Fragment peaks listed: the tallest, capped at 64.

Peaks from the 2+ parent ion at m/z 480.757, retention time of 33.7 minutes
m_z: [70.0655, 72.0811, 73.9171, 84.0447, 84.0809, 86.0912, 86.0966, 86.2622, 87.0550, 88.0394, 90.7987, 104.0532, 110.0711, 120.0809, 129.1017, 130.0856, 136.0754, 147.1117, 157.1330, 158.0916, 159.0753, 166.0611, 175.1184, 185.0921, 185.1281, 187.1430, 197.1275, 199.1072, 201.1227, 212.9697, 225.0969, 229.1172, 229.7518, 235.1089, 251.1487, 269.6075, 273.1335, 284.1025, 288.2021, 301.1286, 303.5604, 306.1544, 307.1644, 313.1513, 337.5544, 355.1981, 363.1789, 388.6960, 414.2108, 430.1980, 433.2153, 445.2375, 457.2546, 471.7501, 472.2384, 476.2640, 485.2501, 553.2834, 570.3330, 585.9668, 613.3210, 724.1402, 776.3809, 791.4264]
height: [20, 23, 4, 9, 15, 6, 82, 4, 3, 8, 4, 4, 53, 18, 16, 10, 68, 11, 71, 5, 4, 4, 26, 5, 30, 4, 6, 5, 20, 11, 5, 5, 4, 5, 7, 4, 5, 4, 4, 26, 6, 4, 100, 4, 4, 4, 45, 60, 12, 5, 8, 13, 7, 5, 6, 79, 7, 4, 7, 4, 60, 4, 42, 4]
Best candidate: ALYHLGMR - 0.99
Calculated mass: 959.5011 Da; Explained intensity: 74%; Backbone bonds with an ion: 7 of 7; Precursor neutral mass: 959.499 Da; Residues the ladder does not order: none
Peak identities: 86.0966 (imm L/I), 104.0532 (imm M), 110.0711 (imm H), 136.0754 (imm Y), 157.1330 (a2), 158.0916 (y1-NH3), 175.1184 (y1), 185.1281 (b2), 251.1487 (internal HL), 273.1335 (internal YH-CO), 301.1286 (internal YH), 306.1544 (y2), 307.1644 (y5^2+), 363.1789 (y3), 388.6960 (y6^2+), 414.2108 (internal LYH), 445.2375 (y7^2+), 457.2546 (a4), 471.7501 (prec-H2O^2+), 472.2384 (prec-NH3^2+), 476.2640 (y4), 485.2501 (b4), 613.3210 (y5), 776.3809 (y6)

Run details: The sample derives from Bos taurus. Sample details: strain: German Holstein; material: kidney cortex and medulla; medium: total mixed ration, 15% crude protein. Peptides were generated by digestion with trypsin. Mass spectrometer: Q Exactive HF.